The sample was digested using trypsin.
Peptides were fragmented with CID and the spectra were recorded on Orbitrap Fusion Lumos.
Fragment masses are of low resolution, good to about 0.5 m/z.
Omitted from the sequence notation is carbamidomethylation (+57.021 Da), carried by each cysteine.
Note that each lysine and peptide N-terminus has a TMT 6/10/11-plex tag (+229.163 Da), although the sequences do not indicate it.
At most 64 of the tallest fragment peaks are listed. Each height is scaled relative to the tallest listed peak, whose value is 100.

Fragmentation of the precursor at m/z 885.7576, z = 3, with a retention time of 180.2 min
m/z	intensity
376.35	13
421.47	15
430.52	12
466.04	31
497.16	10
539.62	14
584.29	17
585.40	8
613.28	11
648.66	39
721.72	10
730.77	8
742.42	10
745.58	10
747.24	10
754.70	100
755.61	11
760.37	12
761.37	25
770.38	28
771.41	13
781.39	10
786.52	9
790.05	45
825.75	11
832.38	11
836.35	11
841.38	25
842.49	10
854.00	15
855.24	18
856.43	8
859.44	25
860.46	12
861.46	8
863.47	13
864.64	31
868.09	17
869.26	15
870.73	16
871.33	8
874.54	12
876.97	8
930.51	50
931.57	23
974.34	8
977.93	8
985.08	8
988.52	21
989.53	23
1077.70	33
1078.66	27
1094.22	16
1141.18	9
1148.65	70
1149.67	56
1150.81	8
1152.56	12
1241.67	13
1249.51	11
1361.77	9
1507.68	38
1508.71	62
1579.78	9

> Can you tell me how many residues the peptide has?
21 residues in total.

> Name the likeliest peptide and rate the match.
ENWTVAFAPDGSYFAWSQGHR
Certainty: 99%
Also possible: none close

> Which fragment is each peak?
b6²⁺ = 466.04, y4 = 497.16, y5 = 584.29, y5+i = 585.40, y11²⁺ = 648.66, b4-H2O = 742.42, y13²⁺ = 754.70, b4 = 760.37, y6 = 770.38, y6+i = 771.41, y14²⁺ = 790.05, y7 = 841.38, y7+i = 842.49, b5 = 859.44, b5+i = 860.46, y15²⁺ = 863.47, b6 = 930.51, b6+i = 931.57, y8 = 988.52, b7 = 1077.70, b7+i = 1078.66, b8 = 1148.65, b8+i = 1149.67, y13 = 1507.68

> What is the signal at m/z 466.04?
For m/z 466.04, the assignment is b6²⁺: the first 6 residues (ENWTVA), charge 2+.

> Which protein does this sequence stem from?
WD repeat and SOCS box-containing protein 1 (WSB1, Q9Y6I7), residues 36 to 56.